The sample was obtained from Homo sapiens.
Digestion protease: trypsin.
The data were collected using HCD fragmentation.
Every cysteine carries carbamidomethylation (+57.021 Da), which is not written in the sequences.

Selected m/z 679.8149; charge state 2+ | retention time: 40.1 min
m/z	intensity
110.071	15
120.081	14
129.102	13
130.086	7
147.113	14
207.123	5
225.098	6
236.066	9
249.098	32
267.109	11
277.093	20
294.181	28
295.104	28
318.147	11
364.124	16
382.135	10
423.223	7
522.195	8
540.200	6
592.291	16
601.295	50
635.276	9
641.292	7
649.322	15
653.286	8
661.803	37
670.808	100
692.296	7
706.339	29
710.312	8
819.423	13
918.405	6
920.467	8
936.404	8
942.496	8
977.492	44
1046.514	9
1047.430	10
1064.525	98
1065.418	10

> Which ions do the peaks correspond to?
670.808 precursor-18(2+)
1064.525 y10
601.295 y11(2+)
977.492 y9
706.339 y6
294.181 y2
295.104 b2
277.093 b2-18
364.124 b3-18
592.291 y11-18(2+)
110.071 immonium H
649.322 y5
120.081 immonium F
147.113 y1
819.423 y7
129.102 y1-18
267.109 a2
1047.430 b10-18
382.135 b3
1046.514 y10-18
635.276 b6-18
522.195 b5-18
653.286 b6
920.467 y8
936.404 b9
710.312 b7
692.296 b7-18
423.223 y3
130.086 y1-17
225.098 internal HS
540.200 b5

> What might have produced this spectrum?
(ac)-DHSGTLGPEEFK
Posterior probability: 99%
Not ruled out: none found

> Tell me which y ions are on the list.
y1, y2, y3, y5, y6, y7, y8, y9, y10 and y11.

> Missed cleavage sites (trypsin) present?
No missed cleavages.